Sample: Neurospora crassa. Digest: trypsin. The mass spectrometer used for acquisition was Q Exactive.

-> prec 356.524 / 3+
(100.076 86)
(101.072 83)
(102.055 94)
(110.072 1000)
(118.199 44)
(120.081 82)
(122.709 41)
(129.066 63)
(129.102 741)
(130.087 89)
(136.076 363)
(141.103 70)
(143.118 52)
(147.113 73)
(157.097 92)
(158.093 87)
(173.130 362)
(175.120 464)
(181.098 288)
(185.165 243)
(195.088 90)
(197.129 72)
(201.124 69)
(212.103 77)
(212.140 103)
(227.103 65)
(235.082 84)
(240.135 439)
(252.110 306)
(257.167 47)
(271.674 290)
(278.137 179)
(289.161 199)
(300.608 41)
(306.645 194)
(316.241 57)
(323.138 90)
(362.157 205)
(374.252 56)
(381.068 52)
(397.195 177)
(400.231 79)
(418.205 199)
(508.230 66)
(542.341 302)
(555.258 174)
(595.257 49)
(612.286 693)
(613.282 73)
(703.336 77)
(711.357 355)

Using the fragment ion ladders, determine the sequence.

The precursor appears at m/z 356.524 with charge 3+; its neutral mass is 1066.550 Da.

y series, C-terminal end first, starting from the mass of water plus a proton (19.018):
y1 175.120: +156.102 = R
y2 289.161: +114.041 = N
y3 418.205: +129.044 = E
y4 555.258: +137.053 = H
y5 612.286: +57.028 = G
y6 711.357: +99.071 = V
End of the y ladder to MH+: 356.20 = a gap (residues unknown)

What the steps support is [gap 356.20]VGHENR; they leave the rest open.

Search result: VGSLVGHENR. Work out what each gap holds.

356.20: VGSL, 356.206 by calculation
Calculated mass 1066.552 Da; observed 1066.550 Da.

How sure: 99%
Peak annotations:
- 110.072: immonium H
- 129.102: a2
- 612.286: y5
- 175.120: y1
- 173.130: int(SL-CO)
- 711.357: y6
- 418.205: y3
- 289.161: y2
- 306.645: y5++
- 278.137: y4++
- 555.258: y4
- 102.055: immonium E
- 157.097: b2
- 195.088: int(GH)
- 158.093: y1-NH3
- 201.124: int(SL)
- 595.257: y5-NH3